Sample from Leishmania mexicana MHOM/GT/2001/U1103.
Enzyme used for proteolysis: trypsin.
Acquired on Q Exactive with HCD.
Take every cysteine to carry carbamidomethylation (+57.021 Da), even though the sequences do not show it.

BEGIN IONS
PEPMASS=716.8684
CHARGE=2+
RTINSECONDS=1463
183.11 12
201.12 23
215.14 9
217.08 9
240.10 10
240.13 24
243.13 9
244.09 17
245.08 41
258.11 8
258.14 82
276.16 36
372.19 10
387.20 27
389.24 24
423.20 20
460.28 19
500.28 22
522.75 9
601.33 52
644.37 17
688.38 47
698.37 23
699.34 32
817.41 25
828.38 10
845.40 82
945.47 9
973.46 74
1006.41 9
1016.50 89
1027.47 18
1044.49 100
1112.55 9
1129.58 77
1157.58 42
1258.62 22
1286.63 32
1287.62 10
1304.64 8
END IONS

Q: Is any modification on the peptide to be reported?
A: No, none to report.

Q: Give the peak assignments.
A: y_2 = 276.16, y_3 = 389.24, y_4 = 460.28, b_3 = 387.20, b_4 = 500.28, b_5 = 601.33, b_7 = 845.40, b_7²⁺ = 423.20, b_8 = 973.46, b_9 = 1044.49, b_9²⁺ = 522.75, b_10 = 1157.58, b_11 = 1286.63, y_2-H2O = 258.14, y_11-H2O = 1258.62, b_7-NH3 = 828.38, b_9-NH3 = 1027.47, a_7 = 817.41, a_8 = 945.47, a_9 = 1016.50, a_10 = 1129.58, int. LT = 215.14, int. TD = 217.08, int. EQ-H2O = 240.10, int. EL = 243.13, int. DE = 245.08, int. EQ = 258.11

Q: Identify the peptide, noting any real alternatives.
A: RTELTDEQALEK
Posterior probability: 99%

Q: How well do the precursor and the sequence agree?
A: The calculated value is m/z 716.8675, and the resulting error is +1.2 ppm.

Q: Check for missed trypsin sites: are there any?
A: The missed-cleavage count is 1, with no cut after R1.